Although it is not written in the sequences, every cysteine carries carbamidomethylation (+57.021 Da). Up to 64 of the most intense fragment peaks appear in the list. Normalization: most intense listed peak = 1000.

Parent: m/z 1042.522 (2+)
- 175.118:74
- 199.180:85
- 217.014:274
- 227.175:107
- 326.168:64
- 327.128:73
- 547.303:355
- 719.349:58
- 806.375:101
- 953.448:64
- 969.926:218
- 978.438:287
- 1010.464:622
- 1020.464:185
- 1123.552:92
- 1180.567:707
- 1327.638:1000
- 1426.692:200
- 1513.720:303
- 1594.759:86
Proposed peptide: LLENTSVFGLGFSGDGAMLR (90%)
Mods: none; Molecular formula: C92H146N24O29S; Explained intensity: 78%; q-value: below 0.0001; Protein: YfhO family protein (IGS65_007115, A0AAX1K1C3); Precursor neutral mass: 2083.029 Da
Fragment assignments: 175.118 (y1), 547.303 (y5), 719.349 (y7), 806.375 (y8), 953.448 (y9), 1010.464 (y10), 1123.552 (y11), 1180.567 (y12), 1327.638 (y13), 1426.692 (y14), 1513.720 (y15), 227.175 (b2), 1594.759 (b16), 199.180 (a2)

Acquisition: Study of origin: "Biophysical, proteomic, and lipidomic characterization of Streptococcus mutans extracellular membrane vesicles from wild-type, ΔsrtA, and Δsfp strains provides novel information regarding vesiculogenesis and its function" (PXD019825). The sample analysed here came from Streptococcus mutans serotype C. Sample details: material: cytoplasmic membrane; medium: Terleckyj defined medium; genotype: srtA deletion. Protease used: trypsin. Spectra were acquired on Q Exactive HF.